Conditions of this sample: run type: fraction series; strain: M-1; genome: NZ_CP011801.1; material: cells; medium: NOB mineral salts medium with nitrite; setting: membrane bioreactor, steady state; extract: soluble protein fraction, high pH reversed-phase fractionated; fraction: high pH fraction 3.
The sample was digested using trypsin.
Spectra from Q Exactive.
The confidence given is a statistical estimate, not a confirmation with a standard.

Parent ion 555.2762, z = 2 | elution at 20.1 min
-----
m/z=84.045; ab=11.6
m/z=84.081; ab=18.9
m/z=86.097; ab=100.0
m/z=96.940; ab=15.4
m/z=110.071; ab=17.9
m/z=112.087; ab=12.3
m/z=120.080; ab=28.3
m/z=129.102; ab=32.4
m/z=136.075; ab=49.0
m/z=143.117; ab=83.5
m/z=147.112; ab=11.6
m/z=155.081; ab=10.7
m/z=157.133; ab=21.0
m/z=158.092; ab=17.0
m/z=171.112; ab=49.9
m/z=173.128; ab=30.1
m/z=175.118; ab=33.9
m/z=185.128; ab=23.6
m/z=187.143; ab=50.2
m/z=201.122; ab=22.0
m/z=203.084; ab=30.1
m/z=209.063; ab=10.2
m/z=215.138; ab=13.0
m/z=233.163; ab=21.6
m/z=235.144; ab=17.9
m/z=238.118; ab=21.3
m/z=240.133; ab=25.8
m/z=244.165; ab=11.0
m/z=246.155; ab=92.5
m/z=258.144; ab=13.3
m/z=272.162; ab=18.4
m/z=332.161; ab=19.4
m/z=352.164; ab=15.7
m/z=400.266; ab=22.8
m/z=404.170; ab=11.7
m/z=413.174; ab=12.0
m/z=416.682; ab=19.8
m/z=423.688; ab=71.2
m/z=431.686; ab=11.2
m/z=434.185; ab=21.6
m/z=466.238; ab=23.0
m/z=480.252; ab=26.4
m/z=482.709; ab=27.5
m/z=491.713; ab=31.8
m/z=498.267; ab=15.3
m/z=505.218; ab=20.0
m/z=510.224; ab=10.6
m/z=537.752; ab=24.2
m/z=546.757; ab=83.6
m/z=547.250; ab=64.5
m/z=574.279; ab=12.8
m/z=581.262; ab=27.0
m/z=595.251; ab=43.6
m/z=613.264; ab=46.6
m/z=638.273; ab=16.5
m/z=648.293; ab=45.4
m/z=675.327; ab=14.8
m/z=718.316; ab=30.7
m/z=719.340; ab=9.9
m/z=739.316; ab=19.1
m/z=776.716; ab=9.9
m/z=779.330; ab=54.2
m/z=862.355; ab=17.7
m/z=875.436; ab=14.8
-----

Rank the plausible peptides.
AVSLTGTDM[Oxidation]AK, probability 99%

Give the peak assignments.
imm K-NH3 (84.081); imm L/I (86.097); y1-H2O (129.102); a2 (143.117); y1 (147.112); b2 (171.112); y2-NH3 (201.122); b3-H2O (240.133); b3 (258.144); int(LTG) (272.162); prec-NH3++ (546.757); y6-CH4SO (574.279); y5 (581.262); y6 (638.273); y7-CH4SO (675.327); y7 (739.316)

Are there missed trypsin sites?
No site was missed.

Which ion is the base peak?
m/z 86.097 = imm L/I; the immonium ion of leucine or isoleucine.

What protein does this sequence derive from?
Regulator of SigK (NITMOv2_2458, A0A0K2GD38), residues 230 to 240.